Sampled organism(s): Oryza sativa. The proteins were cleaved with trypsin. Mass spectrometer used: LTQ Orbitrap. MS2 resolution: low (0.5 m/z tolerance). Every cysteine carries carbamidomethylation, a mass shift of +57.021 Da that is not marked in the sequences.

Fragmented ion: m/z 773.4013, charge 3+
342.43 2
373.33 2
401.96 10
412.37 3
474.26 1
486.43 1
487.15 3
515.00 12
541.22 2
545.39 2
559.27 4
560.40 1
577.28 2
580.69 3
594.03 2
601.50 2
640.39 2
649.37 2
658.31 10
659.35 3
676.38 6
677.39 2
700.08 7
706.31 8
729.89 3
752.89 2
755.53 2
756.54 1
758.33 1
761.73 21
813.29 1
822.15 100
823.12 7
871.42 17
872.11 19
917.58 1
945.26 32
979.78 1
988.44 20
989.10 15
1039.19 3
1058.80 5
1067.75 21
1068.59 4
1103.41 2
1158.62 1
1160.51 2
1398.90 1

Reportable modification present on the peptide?
Negative.

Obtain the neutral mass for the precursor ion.
2317.182 Da, which is the difference m/z − 1.00728 multiplied by 3.

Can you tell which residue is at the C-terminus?
Lysine, symbol K.

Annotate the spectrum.
700.08 [y_12++], 822.15 [y_14++ +PF], 871.42 [y_15++ +V], 945.26 [y_16++ +F], 988.44 [y_17++ +S], 1039.19 [y_18++ +T], 1067.75 [y_19++ +G], 1103.41 [y_20++ +A], 676.38 [b_7], 412.37 [b_5-H2O], 559.27 [b_6-H2O], 658.31 [b_7-H2O], 560.40 [b_6-H2O iso1], 659.35 [b_7-H2O iso1], 677.39 [b_7 iso1]

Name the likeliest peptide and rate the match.
IAGTSFVPFPDAVVMHYPLEK
ID confidence: 99%